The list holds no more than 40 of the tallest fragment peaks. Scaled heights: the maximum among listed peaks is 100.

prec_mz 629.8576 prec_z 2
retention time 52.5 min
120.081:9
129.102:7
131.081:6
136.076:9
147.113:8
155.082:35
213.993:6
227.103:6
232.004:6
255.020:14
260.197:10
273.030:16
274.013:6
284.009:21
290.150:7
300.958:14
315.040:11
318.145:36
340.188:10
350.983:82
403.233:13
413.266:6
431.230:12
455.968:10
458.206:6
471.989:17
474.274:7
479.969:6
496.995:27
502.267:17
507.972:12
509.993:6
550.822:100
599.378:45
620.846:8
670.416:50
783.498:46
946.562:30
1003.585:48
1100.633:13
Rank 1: GTPGYLAPEILK
Match confidence: 99%
Also possible: n/a
Modifications: none; Formula: C59H95N13O17; Calculated monoisotopic mass: 1257.6969 Da; Precursor error: +3.0 ppm; From protein: Phosphorylase b kinase gamma catalytic chain, liver/testis isoform (PHKG2, P15735); Stretches of unproven order: G1-T2, P8-I10
Peak annotations:
y1-H2O: 129.102
a2: 131.081
Y immonium: 136.076
y1: 147.113
int PG: 155.082
int PE: 227.103
y2: 260.197
int PGY: 318.145
int PEI: 340.188
int PGYL: 431.230
b5-H2O: 458.206
int PGYLA: 502.267
y10^2: 550.822
y5: 599.378
precursor-H2O^2: 620.846
y6: 670.416
y7: 783.498
y8: 946.562
y9: 1003.585
y10: 1100.633

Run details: Origin (species): Homo sapiens. MS2 fragmentation method: HCD.